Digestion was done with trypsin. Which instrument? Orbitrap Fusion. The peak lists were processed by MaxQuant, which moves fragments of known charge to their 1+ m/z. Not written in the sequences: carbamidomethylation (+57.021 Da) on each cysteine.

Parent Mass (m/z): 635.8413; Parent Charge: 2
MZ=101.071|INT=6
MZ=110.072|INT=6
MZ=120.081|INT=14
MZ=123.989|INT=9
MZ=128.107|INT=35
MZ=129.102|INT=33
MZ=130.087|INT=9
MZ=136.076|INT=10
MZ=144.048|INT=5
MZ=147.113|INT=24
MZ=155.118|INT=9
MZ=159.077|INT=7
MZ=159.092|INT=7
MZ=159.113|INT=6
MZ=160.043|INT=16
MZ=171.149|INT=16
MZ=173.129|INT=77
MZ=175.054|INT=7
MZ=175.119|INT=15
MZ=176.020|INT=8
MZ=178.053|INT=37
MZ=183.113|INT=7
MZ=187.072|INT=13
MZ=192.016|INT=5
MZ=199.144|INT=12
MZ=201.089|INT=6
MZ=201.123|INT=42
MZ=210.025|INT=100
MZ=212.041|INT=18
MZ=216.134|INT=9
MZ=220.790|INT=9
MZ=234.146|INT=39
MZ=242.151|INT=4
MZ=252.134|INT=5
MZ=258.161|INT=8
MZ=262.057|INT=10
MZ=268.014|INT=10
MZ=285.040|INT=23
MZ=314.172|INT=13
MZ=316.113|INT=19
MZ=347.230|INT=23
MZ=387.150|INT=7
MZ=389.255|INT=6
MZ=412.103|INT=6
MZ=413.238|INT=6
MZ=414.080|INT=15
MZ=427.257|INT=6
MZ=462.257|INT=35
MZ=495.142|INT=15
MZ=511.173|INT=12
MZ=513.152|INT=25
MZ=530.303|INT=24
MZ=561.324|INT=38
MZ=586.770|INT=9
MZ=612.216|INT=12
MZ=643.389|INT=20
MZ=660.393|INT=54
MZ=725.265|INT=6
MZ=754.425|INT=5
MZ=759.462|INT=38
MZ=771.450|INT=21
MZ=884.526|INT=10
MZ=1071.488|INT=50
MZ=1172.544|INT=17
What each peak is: 175.119 -> y1; 530.303 -> y5; 643.389 -> y6; 771.450 -> y7; 884.526 -> y8; 187.072 -> b2; 316.113 -> b3; 387.150 -> b4; 754.425 -> y7-NH3; 159.077 -> a2; 101.071 -> immonium Q
Leading candidate: ADEALQIGLANR (confidence 90%)
Chemical formula: C53H91N17O19
Precursor error: +0.3 ppm
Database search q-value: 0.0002
Observed mass: 1269.668 Da